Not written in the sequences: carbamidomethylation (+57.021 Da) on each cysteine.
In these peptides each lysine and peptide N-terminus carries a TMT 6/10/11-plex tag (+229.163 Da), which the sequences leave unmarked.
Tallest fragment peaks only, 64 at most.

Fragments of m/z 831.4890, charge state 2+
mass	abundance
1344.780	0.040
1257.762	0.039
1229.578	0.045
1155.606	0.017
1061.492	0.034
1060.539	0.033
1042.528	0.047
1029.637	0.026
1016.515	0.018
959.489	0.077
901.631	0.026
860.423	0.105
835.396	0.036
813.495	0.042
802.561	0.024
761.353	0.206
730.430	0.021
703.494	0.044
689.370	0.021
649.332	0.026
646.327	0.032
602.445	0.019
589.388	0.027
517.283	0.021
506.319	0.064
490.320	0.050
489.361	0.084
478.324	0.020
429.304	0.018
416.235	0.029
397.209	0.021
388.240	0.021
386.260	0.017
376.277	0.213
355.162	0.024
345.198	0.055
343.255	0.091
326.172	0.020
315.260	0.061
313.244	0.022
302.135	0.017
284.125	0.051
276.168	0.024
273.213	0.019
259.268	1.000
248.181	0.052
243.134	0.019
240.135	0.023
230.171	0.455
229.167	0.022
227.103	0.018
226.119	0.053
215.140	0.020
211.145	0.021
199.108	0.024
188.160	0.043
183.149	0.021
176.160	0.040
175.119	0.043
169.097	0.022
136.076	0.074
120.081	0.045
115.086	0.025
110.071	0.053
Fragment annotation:
- whole tag, 230.171
- ATE-H2O internal, 284.125
- ATE internal, 302.135
- b1, 345.198
- y1, 376.277
- a2, 388.240
- b2, 416.235
- y2, 489.361
- b3, 517.283
- y3, 602.445
- b4, 646.327
- y4, 703.494
- b5, 761.353
- y5, 802.561
- b6, 860.423
- y6, 901.631
- b7, 959.489
- b8-H2O, 1042.528
- b8, 1060.539
- b9-H2O, 1155.606
Best hit: DATEDVVTILK
Confidence in the match: firm, 99%
PTMs: only the fixed ones; Formula: C68[13C]8H130N14[15N]2O24; Calculated mass: 1660.9653 Da; Precursor error: -1.1 ppm; Matched intensity: 39%; Cleavages seen: 10 of 10; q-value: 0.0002; Precursor neutral mass: 1660.963 Da

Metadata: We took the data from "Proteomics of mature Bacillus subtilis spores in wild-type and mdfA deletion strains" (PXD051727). Source species: Bacillus subtilis PY79. Sample conditions: strain: PY79; material: mature spores; extract: high pH reversed-phase peptide fraction; fraction: 2. Proteolysis: trypsin. Analysis was carried out on Orbitrap Fusion.